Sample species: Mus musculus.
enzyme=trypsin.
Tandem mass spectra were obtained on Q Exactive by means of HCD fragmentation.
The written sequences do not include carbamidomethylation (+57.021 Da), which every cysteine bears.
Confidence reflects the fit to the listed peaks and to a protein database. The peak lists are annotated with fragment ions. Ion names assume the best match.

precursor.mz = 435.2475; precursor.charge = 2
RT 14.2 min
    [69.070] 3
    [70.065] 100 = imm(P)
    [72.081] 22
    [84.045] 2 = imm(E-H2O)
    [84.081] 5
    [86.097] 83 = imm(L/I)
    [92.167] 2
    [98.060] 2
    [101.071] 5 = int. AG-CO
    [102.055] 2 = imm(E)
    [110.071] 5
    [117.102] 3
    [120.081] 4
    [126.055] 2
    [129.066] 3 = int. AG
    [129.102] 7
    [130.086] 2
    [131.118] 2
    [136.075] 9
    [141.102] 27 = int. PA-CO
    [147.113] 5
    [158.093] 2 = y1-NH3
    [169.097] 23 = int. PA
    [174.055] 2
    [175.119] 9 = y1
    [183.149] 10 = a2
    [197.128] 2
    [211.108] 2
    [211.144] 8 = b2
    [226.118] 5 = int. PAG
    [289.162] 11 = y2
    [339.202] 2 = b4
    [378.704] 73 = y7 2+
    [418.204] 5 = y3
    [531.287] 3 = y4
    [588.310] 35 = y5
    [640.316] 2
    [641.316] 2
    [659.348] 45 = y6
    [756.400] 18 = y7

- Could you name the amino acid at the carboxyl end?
  It is arginine (R).

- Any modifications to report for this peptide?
  No, nothing to report.

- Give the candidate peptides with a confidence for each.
  IPAGLENR
Conf.: 99%

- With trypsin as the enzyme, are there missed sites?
  Missed cleavages: none.

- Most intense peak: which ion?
  The peak at m/z 70.065 belongs to imm(P), i.e. the immonium ion of proline.

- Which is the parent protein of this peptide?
  D-dopachrome decarboxylase (Ddt, O35215), residues 15 to 22.

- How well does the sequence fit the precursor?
  The mass error is +4.3 ppm, as the calculated m/z is 435.2456.